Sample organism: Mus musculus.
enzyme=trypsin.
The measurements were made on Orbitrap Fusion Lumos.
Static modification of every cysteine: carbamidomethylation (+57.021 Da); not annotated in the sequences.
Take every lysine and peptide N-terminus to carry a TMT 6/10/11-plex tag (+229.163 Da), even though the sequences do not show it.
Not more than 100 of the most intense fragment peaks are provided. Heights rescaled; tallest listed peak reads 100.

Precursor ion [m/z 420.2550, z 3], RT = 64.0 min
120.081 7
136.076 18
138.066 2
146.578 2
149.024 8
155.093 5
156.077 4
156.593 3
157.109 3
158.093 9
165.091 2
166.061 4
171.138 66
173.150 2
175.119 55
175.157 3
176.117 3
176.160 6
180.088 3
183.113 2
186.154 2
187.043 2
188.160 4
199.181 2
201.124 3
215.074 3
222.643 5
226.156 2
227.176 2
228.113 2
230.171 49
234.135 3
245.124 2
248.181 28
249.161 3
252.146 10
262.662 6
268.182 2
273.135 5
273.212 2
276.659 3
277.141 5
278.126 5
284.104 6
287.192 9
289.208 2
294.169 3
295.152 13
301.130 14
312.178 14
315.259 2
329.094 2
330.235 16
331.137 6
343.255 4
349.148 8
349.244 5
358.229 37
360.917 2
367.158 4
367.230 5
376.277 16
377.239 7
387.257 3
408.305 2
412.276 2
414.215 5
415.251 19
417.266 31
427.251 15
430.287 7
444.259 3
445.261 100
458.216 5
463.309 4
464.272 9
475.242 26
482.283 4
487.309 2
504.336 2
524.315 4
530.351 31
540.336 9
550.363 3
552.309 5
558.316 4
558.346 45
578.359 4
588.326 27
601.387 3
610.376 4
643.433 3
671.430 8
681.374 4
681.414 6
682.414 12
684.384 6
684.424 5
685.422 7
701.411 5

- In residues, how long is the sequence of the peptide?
  Residue count: 9.

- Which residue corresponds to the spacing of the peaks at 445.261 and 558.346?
  For a gap of 113.085, the match is leucine or isoleucine (L/I), with residue mass 113.084.

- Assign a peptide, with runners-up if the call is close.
  GASLLLYHR
P(correct): 99%
Alternatives: -

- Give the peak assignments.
  b3+	445.261
y1+	175.119
whole tag	230.171
b4+	558.346
b2+	358.229
a3+	417.266
a4+	530.351
y4+	588.326
y3+	475.242
immonium Y	136.076
a2+	330.235
b3-H2O+	427.251
y2+	312.178
int(YH)	301.130
y2-NH3+	295.152
b1+	287.192
y1-NH3+	158.093
b4-H2O+	540.336
b5+	671.430
y5-NH3+	684.384
int(YH-CO)	273.135
int(LYH)	414.215
y5+	701.411
y3-NH3+	458.216
y2++	156.593
int(SL)	201.124
y1-H2O+	157.109
a5+	643.433
y2-H2O+	294.169
int(SL-H2O)	183.113
int(LL-CO)	199.181
int(LL)	227.176